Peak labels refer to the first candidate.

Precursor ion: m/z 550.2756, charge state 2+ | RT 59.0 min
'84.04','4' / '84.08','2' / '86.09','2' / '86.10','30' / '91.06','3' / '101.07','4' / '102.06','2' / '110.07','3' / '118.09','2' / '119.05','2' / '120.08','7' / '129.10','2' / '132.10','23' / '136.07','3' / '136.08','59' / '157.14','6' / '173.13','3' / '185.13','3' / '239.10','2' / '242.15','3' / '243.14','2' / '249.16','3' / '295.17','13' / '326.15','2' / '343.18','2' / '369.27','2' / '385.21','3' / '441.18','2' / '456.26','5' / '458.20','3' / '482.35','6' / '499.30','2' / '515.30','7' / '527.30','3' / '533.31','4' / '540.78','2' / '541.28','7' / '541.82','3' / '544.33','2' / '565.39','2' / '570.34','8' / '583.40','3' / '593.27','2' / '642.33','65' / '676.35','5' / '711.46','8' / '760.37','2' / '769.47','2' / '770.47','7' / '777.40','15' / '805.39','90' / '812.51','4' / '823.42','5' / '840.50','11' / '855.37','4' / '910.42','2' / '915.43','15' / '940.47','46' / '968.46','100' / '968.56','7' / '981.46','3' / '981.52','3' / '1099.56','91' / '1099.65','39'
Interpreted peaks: immonium L/I = 86.10, y1+ = 132.10, immonium Y = 136.08, a2+ = 157.14, b2+ = 185.13, y2+ = 295.17, internal-DRA = 343.18, b4+ = 456.26, internal-DRAD = 458.20, a5+ = 499.30, b5+ = 527.30, p-H2O++ = 541.28, b6+ = 642.33, a7+ = 777.40, b7+ = 805.39, y7+ = 915.43, a8+ = 940.47, b8+ = 968.46, p+ = 1099.56
Peptide matches:
- AIDRADYYL: very strong, 99%
Modifications: none
Calculated monoisotopic mass: 1098.5346 Da
Precursor error: +1.9 ppm
Bond coverage: 6 of 8
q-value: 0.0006
Source protein: Protein-L-isoaspartate O-methyltransferase domain-containing protein 2 (PCMTD2, Q9NV79)
Location: 35-43
Protein's organism: Homo sapiens
Residues whose order the peaks leave open: A1-I2, D3-R4

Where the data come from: The sample is from Homo sapiens. Conditions of this sample: run type: fraction series; strain: SK-N-MC expressing HLA-A*02:01; material: cells; health: Ewing sarcoma; treatment: untreated; extract: HLA class I peptides (bb7.2 immunoprecipitation); fraction: 10. No protease was added before measurement. Instrument used: Orbitrap Fusion.